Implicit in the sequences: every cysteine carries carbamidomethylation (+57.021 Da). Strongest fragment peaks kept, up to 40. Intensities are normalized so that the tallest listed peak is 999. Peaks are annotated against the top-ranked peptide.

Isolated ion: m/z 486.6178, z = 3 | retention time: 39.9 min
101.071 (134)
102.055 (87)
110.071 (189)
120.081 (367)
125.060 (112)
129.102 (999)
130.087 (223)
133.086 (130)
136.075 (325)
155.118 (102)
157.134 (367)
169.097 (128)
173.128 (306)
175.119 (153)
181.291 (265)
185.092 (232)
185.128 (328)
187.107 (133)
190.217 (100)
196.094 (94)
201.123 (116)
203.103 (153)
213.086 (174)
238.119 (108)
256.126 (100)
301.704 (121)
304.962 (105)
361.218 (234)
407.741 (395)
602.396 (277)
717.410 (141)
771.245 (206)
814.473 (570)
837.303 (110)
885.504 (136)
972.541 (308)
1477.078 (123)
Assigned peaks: {"157.134": "a2", "175.119": "y1", "185.128": "b2", "238.119": "internal SAP-H2O", "256.126": "internal SAP", "301.704": "y5 2+", "361.218": "y3", "407.741": "y7 2+", "602.396": "y5", "814.473": "y7", "885.504": "y8", "972.541": "y9"}
Proposed peptides:
1) LATTVSAPDLKSVR | very high
Theoretical neutral mass: 1456.8249 Da
Explained intensity: 38%
Bonds covered: 7 of 13
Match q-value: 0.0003
Observed mass: 1456.832 Da
Residues whose order the peaks leave open: L1-A2, T3-V5, P8-D9, L10-K11, S12-V13

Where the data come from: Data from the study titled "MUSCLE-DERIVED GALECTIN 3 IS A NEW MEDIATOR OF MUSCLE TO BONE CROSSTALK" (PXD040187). The sample analysed here came from Mus musculus. The enzyme used for digestion was trypsin. The experiment used Q Exactive as its mass spectrometer.